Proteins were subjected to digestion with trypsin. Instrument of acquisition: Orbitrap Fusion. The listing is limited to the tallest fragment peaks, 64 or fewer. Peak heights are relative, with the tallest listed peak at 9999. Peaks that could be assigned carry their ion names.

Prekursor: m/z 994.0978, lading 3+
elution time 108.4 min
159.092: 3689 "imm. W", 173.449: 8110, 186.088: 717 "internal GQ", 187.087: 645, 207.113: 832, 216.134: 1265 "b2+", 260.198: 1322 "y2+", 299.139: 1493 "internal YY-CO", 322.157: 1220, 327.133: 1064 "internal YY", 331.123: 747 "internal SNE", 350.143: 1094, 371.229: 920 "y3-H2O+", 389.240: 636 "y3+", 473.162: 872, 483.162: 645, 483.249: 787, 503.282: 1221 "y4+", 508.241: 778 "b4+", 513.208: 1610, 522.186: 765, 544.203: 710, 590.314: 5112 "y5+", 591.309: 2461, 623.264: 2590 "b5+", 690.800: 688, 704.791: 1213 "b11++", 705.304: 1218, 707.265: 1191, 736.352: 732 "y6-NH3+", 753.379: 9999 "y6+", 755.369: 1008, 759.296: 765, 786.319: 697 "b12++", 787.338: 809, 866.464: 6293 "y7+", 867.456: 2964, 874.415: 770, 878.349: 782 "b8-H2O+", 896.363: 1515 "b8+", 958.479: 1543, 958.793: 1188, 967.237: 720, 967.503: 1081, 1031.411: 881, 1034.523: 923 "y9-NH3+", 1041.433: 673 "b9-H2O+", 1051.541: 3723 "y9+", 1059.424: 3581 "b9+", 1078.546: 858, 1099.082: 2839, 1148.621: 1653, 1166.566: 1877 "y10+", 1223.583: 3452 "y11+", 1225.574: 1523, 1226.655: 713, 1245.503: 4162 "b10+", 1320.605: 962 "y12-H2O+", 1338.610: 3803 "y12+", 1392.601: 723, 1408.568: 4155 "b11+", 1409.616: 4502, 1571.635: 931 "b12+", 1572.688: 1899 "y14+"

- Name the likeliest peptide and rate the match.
  SKYEDGSEYWYYADGDGQIYSNEIK [0.99]

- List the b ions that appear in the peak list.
  b2, b4, b5, b8, b9, b10, b11 and b12.

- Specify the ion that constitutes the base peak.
  m/z: 753.379 | Ion: y6+ | Description: the last 6 residues (YSNEIK), charge 1+